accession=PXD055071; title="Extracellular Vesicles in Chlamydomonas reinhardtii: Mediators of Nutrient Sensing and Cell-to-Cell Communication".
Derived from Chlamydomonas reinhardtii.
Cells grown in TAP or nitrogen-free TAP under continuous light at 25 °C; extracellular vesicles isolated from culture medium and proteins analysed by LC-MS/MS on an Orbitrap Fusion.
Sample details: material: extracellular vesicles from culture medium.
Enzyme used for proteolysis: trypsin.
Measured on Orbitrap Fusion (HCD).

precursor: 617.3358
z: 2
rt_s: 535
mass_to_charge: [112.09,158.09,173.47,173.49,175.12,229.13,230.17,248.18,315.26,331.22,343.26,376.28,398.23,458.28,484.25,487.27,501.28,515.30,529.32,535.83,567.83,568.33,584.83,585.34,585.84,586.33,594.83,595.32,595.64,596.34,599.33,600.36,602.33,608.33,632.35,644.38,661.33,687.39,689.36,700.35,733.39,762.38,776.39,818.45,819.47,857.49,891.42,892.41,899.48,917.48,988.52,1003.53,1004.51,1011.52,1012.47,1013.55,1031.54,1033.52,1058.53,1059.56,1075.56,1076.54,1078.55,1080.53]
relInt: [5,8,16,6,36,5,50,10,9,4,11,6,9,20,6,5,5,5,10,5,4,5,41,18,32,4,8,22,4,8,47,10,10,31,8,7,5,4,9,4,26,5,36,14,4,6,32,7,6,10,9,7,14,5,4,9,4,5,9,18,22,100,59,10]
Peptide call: [+229.1629]-IDSSTPSAAR (prob. 99%)
Mods: a TMT 6/10/11-plex tag on the N-terminus; Monoisotopic mass: 1232.6564 Da; Matched intensity: 38%; Cleavages seen: 8 of 9; Protein: SNF2 super family (CHLRE_12g537671v5, A0A2K3D5A0); Residues: 1361-1370; Organism: Chlamydomonas reinhardtii
Fragment assignments: cleaved tag = 230.17 | y_1 = 175.12 | y_8 = 776.39 | y_9 = 891.42 | prec-H2O++ = 608.33 | b_5 = 733.39 | b_2 = 458.28 | b_9 = 1059.56 | b_1 = 343.26 | b_7 = 917.48 | y_6 = 602.33 | y_7 = 689.36 | a_1 = 315.26 | b_8 = 988.52 | y_1-NH3 = 158.09 | b_4 = 632.35 | b_7-H2O = 899.48 | y_5-NH3 = 484.25 | immonium R-NH3 = 112.09 | y_5 = 501.28 | y_2-NH3 = 229.13